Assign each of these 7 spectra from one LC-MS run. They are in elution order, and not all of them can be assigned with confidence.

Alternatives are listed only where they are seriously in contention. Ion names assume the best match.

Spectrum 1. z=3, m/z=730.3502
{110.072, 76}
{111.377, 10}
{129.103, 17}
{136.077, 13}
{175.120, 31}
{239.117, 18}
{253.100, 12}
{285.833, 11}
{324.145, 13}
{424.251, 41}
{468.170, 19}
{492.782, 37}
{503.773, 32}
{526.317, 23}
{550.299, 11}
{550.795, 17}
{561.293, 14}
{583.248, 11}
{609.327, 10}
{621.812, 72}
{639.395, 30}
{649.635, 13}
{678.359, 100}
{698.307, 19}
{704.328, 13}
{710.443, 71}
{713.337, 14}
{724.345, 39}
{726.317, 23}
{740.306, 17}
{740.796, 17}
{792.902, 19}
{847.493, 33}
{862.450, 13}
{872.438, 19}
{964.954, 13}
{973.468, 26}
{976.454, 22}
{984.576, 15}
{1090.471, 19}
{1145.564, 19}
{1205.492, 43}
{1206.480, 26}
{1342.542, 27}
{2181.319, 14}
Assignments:
175.12: y1
526.32: y4
639.40: y5
710.44: y6
847.49: y7
424.25: y7++
492.78: y8++
550.30: y9++
792.90: y13++
973.47: y16++
468.17: b5
1090.47: b10
1205.49: b11
1342.54: b12
740.31: b13++
964.95: y16-NH3++
724.35: p-H2O+++
324.15: int(HW)
110.07: imm(H)
Plausible peptides:
#1 SGVSDHWALDDHHALHLTR, carrying a sodium ion in place of a proton (+21.982 Da) at an undetermined site - fairly confident
Neutral mass: 2188.029 Da

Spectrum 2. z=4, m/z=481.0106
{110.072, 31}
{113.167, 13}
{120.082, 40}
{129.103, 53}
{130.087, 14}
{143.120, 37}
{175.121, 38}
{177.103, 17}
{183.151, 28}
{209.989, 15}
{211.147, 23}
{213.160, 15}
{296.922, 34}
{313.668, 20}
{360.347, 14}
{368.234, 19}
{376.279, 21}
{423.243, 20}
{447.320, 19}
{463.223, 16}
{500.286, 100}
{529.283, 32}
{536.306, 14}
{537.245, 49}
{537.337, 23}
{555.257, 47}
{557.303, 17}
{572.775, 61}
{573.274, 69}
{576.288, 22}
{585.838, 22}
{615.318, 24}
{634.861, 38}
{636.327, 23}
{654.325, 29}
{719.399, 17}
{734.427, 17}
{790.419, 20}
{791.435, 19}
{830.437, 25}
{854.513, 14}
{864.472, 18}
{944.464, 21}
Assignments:
175.12: y1
500.29: y4
615.32: y5
830.44: y7
944.46: y8
529.28: y9++
585.84: y10++
423.24: y11+++
555.26: b5
654.33: b6
864.47: b8
537.25: b5-H2O
636.33: b6-H2O
110.07: imm(H)
Plausible peptides:
#1 [Carbamidomethyl]-SVHSSVPLLNSKDPIDR - tentative
#2 SVH[Carbamidomethyl]SSVPLLNSKDPIDR - doubtful
The peaks do not settle the modification site.
Neutral mass: 1920.013 Da

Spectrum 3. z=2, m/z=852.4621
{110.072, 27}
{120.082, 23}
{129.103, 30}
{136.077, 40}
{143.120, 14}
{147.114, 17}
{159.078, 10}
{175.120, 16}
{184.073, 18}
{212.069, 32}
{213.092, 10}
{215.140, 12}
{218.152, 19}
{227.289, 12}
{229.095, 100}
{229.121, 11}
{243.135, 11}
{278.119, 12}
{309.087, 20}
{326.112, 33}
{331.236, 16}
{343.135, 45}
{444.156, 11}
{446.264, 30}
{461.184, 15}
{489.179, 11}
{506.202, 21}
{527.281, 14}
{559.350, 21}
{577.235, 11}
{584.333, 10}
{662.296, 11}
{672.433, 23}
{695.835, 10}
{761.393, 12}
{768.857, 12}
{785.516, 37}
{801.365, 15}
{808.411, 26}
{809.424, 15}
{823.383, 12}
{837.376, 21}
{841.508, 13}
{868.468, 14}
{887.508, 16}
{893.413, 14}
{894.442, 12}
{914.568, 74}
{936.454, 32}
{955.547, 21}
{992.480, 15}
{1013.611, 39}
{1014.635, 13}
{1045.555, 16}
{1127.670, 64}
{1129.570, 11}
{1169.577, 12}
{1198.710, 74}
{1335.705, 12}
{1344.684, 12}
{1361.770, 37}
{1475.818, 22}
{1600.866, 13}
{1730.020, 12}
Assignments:
147.11: y1
218.15: y2
331.24: y3
446.26: y4
559.35: y5
672.43: y6
785.52: y7
914.57: y8
1127.67: y10
1198.71: y11
1361.77: y12
1475.82: y13
229.10: b2
343.14: b3
506.20: b4
577.24: b5
129.10: y1-H2O
212.07: b2-NH3
326.11: b3-NH3
489.18: b4-NH3
215.14: int(EL-CO)
229.12: int(VE)
243.14: int(EL)
136.08: imm(Y)
Plausible peptides:
#1 NNNYANVELILDIAK - confident
Modifications: none | Formula: C75H122N20O25 | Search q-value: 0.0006 | Neutral mass: 1702.910 Da | Order not shown by the fragments: N6-V7

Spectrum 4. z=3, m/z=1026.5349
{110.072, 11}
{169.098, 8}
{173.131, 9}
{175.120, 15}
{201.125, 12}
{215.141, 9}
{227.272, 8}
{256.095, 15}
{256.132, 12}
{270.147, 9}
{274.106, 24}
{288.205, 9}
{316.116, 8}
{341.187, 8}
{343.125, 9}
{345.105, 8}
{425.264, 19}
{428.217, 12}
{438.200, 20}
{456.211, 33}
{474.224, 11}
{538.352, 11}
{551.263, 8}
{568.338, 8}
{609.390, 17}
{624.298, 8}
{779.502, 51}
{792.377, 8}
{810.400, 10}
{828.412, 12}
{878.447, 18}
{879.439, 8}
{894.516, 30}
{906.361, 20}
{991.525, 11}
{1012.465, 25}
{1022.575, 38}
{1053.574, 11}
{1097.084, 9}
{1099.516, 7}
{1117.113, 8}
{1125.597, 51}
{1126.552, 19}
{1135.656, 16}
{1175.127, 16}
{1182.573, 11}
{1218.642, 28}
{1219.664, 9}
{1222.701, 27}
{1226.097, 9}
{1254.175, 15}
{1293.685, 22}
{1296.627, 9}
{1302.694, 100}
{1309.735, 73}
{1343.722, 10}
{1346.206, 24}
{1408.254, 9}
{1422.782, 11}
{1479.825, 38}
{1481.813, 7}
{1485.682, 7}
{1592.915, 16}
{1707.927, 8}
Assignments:
175.12: y1
288.21: y2
425.26: y3
538.35: y4
609.39: y5
779.50: y7
894.52: y8
1022.58: y9
1135.66: y10
568.34: y10++
1222.70: y11
1309.74: y12
1422.78: y13
1479.83: y14
1592.92: y15
1707.93: y16
1053.57: y20++
1097.08: y21++
1125.60: y22++
1175.13: y23++
1218.64: y24++
1254.18: y25++
1302.69: y26++
1346.21: y27++
274.11: b3
474.22: b5
828.41: b9
1485.68: b16
1293.69: y26-H2O++
256.10: b3-H2O
456.21: b5-H2O
624.30: b7-H2O
810.40: b9-H2O
169.10: int(PA)
173.13: int(SL-CO)
201.13: int(SL)
215.14: int(TL)
256.13: int(SPA)
343.13: int(GSD[Dehydrated]T)
110.07: imm(H)
Plausible peptides:
#1 EGSLSPASVGSD[Dehydrated]TLSDLGISSLQDGLALHIR - tentative
#2 EGSLSPASVGSDTLSD[Dehydrated]LGISSLQDGLALHIR - doubtful
#3 EGSLSPASVGSDT[Dehydrated]LSDLGISSLQDGLALHIR - doubtful
#4 EGSLSPASVGSDTLS[Dehydrated]DLGISSLQDGLALHIR - doubtful
The peaks do not settle the modification site.
Neutral mass: 3076.583 Da

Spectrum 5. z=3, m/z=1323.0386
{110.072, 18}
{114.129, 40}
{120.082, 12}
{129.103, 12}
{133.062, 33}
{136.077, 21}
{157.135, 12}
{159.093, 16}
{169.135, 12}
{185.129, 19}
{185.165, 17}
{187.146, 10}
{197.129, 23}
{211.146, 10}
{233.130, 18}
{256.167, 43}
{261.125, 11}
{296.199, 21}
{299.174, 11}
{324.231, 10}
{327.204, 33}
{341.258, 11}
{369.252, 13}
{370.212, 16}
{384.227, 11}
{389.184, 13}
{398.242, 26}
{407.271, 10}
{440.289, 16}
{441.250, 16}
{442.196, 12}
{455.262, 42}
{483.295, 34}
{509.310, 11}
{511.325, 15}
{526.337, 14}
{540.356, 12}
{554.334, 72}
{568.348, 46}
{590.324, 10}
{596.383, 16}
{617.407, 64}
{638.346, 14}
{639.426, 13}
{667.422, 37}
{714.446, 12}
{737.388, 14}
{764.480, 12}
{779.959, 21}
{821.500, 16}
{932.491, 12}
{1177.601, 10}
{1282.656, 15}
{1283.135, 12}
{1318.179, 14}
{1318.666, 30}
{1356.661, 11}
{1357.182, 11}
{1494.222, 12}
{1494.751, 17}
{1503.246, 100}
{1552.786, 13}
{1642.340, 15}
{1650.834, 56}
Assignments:
407.27: y3
617.41: y5
821.50: y7
1177.60: y20++
1282.66: y22++
1318.18: y23++
1503.25: y27++
1552.79: y28++
1650.83: y30++
185.13: b2
256.17: b3
369.25: b4
440.29: b5
511.33: b6
568.35: b7
667.42: b8
764.48: b9
129.10: y1-H2O
1494.22: y27-H2O++
1494.75: y27-NH3++
1642.34: y30-NH3++
157.14: a2
341.26: a4
540.36: a7
639.43: a8
169.14: int(VP-CO)
197.13: int(VP)
211.15: int(PI)
296.20: int(VPV)
299.17: int(AAGV)
324.23: int(PII)
327.20: int(AIAA)
442.20: int(PGTDA)
110.07: imm(H)
120.08: imm(F)
136.08: imm(Y)
Plausible peptides:
#1 AIAIAAGVPVVPGTDAPITSLHEAH[Oxidation]EFSNTYGFPIIFK - doubtful
#2 AIAIAAGVPVVPGTDAPITSLH[Oxidation]EAHEFSNTYGFPIIFK - doubtful
The peaks do not settle the modification site.
Neutral mass: 3966.094 Da

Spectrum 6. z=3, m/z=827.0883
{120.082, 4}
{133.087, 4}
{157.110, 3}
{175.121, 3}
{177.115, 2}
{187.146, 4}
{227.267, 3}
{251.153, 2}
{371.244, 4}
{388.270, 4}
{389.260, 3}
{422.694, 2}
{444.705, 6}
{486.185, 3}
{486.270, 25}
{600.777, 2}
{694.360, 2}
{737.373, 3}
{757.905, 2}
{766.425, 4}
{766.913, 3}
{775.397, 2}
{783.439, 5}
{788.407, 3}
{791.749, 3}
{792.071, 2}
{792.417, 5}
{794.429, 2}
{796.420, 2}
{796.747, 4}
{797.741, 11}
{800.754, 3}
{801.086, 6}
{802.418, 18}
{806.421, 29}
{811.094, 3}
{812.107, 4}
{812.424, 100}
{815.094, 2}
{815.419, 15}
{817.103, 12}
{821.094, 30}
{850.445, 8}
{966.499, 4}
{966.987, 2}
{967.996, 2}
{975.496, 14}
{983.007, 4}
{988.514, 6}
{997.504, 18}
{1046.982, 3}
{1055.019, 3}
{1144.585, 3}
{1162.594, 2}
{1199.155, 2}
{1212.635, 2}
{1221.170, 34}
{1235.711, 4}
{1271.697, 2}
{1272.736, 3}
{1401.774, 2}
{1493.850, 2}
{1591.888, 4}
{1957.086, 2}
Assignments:
175.12: y1
737.37: y7
850.45: y8
997.50: y18++
1055.02: y19++
371.24: b3
486.27: b4
783.44: b7
1235.71: b11
815.42: b14++
157.11: y1-H2O
988.51: y18-H2O++
177.12: b3-H2O++
766.43: b7-NH3
806.42: b14-H2O++
1144.59: b21-NH3++
187.15: a2
821.09: p-H2O+++
Plausible peptides:
#1 TLRDPSLPLLELQDIMTSVSGR plus a calcium ion in place of two protons (+37.947 Da), site not determined - tentative
Neutral mass: 2478.243 Da

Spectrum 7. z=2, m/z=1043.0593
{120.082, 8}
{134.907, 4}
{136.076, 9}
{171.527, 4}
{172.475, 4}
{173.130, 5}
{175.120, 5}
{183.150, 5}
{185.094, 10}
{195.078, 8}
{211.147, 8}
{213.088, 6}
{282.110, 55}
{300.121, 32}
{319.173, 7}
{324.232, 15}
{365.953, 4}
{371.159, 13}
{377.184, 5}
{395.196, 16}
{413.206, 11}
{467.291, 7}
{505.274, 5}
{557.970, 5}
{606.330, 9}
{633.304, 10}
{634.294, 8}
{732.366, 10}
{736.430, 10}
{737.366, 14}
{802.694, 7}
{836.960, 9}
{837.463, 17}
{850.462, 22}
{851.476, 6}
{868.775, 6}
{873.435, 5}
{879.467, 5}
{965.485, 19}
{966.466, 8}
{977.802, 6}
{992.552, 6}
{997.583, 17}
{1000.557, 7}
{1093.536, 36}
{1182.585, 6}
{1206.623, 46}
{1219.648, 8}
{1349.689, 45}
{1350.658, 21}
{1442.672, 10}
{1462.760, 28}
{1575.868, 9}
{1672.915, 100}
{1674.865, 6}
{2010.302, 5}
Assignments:
175.12: y1
319.17: y3
505.27: y5
606.33: y6
737.37: y7
850.46: y8
965.49: y9
1093.54: y10
1206.62: y11
1349.69: y12
1462.76: y13
1575.87: y14
1672.92: y15
836.96: y15++
213.09: b2
300.12: b3
413.21: b4
736.43: b7
879.47: b8
992.55: b9
195.08: b2-H2O
282.11: b3-H2O
395.20: b4-H2O
185.09: a2
183.15: int(LP-CO)
211.15: int(LP)
324.23: int(LPL)
467.29: int(PLLE[Methyl])
837.46: y15++ iso1
Plausible peptides:
#1 DPSLPLLE[Methyl]LQDIMTSVSGR - fairly confident
Modifications: methylation on E8 | Formula: C90H153N23O31S | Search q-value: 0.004 | Neutral mass: 2084.104 Da | Order not shown by the fragments: D1-P2, S15-V16, S17-G18

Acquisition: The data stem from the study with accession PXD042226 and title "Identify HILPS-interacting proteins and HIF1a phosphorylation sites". The sample originates from Homo sapiens. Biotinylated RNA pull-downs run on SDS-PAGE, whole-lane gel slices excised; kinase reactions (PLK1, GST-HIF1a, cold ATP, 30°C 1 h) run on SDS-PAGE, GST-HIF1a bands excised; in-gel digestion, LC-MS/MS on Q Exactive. Enzyme used for proteolysis: trypsin. MS2 spectra: HCD, acquired on Q Exactive.